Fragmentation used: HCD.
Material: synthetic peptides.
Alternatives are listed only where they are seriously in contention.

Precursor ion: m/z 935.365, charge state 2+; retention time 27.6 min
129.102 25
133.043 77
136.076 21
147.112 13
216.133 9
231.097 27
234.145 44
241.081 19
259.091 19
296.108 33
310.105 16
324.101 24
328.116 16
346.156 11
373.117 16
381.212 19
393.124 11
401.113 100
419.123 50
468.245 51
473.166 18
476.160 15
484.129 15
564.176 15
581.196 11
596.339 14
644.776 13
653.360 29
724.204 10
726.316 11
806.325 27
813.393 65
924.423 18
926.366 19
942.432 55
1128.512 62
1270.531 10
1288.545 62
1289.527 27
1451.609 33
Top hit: EEC[Carbamidomethyl]YC[Carbamidomethyl]WEC[Carbamidomethyl]GKSFSK - near certain
Molecular formula: C79H112N20O27S3
Theoretical neutral mass: 1868.7168 Da
Intensity explained: 90%
Bonds covered: 12 of 13
Residues the ladder does not order: none
Peak annotations: y1-H2O 129.102, immonium C(cam) 133.043, immonium Y 136.076, y1 147.112, y2-H2O 216.133, a2 231.097, y2 234.145, b2-H2O 241.081, b2 259.091, C[Carbamidomethyl]Y-CO internal 296.108, C[Carbamidomethyl]Y internal 324.101, C[Carbamidomethyl]GK internal 346.156, y3 381.212, b3-H2O 401.113, b3 419.123, y4 468.245, C[Carbamidomethyl]WE internal 476.160, C[Carbamidomethyl]YC[Carbamidomethyl] internal 484.129, b4-H2O 564.176, y5 596.339, y10++ 644.776, y6 653.360, b5-H2O 724.204, y11++ 726.316, y12++ 806.325, y7 813.393, y8-H2O 924.423, p-H2O++ 926.366, y8 942.432, y9 1128.512, y10-H2O 1270.531, y10 1288.545, y11 1451.609